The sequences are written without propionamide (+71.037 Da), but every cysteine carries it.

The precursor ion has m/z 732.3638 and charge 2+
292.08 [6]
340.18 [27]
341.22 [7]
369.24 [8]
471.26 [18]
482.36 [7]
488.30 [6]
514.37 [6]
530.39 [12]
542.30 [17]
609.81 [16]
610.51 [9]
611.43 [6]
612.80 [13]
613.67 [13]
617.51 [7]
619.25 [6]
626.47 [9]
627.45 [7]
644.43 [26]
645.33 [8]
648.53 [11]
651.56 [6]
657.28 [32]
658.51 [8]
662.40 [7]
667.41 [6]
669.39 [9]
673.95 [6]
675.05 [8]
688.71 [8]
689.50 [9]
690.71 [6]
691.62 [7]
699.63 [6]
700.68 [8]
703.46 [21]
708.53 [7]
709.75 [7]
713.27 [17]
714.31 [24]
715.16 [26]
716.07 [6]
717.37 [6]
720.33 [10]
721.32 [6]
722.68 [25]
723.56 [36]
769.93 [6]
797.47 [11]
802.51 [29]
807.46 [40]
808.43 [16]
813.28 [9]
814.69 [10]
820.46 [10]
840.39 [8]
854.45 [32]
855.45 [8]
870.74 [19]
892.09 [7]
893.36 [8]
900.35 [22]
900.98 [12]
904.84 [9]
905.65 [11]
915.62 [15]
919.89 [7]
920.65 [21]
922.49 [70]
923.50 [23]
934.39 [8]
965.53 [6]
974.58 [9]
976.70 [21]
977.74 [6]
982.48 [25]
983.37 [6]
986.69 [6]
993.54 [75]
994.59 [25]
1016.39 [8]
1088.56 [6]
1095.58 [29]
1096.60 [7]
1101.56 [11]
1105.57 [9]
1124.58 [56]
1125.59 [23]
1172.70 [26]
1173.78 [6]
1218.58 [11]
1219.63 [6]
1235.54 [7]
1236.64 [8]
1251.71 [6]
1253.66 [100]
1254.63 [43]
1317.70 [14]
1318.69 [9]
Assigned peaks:
340.18,b3
471.26,b4
514.37,a5
530.39,y5
542.30,b5
644.43,y6
645.33,y6 isotope
657.28,b6
723.56,prec-18^2+
807.46,y7
808.43,y7 isotope
820.46,b7
922.49,y8
923.50,y8 isotope
934.39,b8
993.54,y9
994.59,y9 isotope
1088.56,b10-17
1105.57,b10
1124.58,y10
1125.59,y10 isotope
1218.58,b11
1219.63,b11 isotope
1235.54,y11-18
1236.64,y11-17
1253.66,y11
1254.63,y11 isotope
1317.70,b12
1318.69,b12 isotope
Assignment: PIEMADYNGNLVK - 99%
Formula: C64H102N16O21S
Calculated mass: 1462.7126 Da
Precursor error: +0.3 ppm
Backbone bonds with an ion: 10 of 12
Neutral mass: 1462.713 Da

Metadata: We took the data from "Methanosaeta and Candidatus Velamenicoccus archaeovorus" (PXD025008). Sample conditions: run type: fraction series; organism: Methanosaeta and Candidatus Velamenicoccus archaeovorus (enrichment culture); material: cells; medium: methanogenic medium with limonene as carbon source; fraction: gel slice 10. Proteolytic enzyme: trypsin. The mass spectrometer used was LTQ Orbitrap Velos, with CID as the fragmentation method. Fragment masses are of low resolution, good to about 0.5 m/z.